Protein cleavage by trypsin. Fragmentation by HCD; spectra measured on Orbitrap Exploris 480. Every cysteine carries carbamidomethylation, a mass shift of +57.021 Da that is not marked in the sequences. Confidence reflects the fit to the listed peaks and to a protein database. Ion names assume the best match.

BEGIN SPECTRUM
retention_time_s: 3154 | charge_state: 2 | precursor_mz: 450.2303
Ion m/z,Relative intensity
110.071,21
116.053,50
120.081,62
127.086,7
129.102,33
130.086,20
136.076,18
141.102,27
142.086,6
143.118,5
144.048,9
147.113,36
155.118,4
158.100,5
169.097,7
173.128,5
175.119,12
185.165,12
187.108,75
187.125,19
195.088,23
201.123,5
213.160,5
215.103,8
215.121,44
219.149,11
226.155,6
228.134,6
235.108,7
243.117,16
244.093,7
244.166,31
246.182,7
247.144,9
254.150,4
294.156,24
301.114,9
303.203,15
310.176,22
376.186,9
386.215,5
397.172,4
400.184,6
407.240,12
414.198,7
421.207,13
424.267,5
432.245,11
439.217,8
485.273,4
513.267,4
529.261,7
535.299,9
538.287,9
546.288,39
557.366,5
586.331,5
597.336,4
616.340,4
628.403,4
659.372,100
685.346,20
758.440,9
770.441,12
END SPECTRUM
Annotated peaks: 147.113 -> y1 +K | 310.176 -> y2 +Y | 439.217 -> y3 +E | 538.287 -> y4 +V | 215.103 -> b2 +DV | 129.102 -> y1-H2O | 130.086 -> y1-NH3 | 421.207 -> y3-H2O | 187.108 -> a2 | 376.186 -> int(FVE) | 120.081 -> imm F | 136.076 -> imm Y
Peptide: DVFVEYK
Assignment confidence: 98%
Next best: none in contention
PTMs: none; Intensity explained: 31%; Bond coverage: 5 of 6
Probably co-isolated: GHVIQPSASLIPK, charge 3, m/z 449.60; its peaks: 195.088 -> b2 | 244.166 -> y2 | 294.156 -> b3 | 407.240 -> b4 | 535.299 -> b5 | 557.366 -> y5 | 628.403 -> y6